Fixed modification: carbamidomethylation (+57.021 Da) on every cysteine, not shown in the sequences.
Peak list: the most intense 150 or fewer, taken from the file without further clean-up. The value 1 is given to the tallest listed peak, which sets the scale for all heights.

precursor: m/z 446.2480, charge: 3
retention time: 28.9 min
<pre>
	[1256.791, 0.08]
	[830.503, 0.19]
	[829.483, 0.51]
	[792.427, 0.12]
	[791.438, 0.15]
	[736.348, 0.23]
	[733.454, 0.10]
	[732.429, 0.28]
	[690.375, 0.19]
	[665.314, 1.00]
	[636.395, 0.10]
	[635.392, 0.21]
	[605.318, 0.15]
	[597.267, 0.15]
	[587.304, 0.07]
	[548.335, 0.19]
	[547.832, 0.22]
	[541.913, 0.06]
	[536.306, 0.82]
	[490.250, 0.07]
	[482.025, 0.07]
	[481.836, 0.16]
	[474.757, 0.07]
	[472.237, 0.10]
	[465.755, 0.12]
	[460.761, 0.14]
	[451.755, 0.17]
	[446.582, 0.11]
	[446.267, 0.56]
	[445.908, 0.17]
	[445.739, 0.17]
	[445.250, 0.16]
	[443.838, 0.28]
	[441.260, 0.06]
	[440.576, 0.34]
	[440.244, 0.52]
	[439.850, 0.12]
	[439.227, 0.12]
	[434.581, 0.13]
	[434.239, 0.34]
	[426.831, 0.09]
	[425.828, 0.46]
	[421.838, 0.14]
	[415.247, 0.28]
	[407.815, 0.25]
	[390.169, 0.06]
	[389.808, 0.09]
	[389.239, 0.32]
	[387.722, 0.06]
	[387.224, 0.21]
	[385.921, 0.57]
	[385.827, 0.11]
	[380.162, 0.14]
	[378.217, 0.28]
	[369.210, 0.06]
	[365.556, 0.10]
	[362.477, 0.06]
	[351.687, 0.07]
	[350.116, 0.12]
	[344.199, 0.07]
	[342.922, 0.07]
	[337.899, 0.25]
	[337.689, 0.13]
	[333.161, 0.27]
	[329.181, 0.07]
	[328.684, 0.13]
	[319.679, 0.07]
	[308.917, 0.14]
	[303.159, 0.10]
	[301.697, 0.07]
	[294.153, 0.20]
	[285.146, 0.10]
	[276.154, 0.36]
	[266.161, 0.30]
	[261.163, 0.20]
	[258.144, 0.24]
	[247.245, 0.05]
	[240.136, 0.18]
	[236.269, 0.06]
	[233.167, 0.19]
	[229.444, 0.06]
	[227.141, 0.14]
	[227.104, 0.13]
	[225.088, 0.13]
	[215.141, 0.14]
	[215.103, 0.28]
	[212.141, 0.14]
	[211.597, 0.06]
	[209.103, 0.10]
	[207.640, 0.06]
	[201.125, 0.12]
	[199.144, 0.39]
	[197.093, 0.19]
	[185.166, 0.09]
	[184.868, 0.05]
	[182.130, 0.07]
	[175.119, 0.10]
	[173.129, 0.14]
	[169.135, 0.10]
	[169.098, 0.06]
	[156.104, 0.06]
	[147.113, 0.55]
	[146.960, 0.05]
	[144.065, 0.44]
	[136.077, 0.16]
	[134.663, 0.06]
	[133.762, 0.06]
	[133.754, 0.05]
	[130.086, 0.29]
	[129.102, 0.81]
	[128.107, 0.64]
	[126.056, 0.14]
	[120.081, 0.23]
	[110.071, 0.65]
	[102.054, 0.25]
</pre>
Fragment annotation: 536.31: y4 | 129.10: y1-H2O | 110.07: imm. H | 147.11: y1 | 440.24: p-H2O³⁺ | 829.48: y7 | 144.07: a1 | 276.15: y2 | 440.58: p-H2O³⁺ iso1 | 389.24: y3 | 130.09: y1-NH3 | 732.43: y6 | 215.10: a2 | 415.25: y7²⁺ | 102.05: imm. E | 258.14: y2-H2O | 120.08: imm. F | 547.83: y9²⁺ | 294.15: b5-H2O²⁺ | 548.34: y9²⁺ iso1 | 605.32: b5 | 380.16: b3 | 225.09: b2-H2O | 465.76: b8-H2O²⁺ | 303.16: b5²⁺ | 587.30: b5-H2O | 490.25: b4-H2O | 351.69: b6²⁺ | 344.20: int PVF | 474.76: b8²⁺
Peptide matches:
1. (+42.01)-EAHKPPVFIEK 99%
Elemental formula: C63H97N15O17
Calculated monoisotopic mass: 1335.7187 Da
Bond coverage: 9 of 10
From protein: Palladin (PALLD, Q8WX93)
Protein positions: 1229-1239
Organism: Homo sapiens
Neutral mass: 1335.722 Da
Order not fixed by the main ion series: E1-A2

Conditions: The biological source of the sample is Homo sapiens. The proteins had been digested by trypsin. Fragmentation technique: HCD.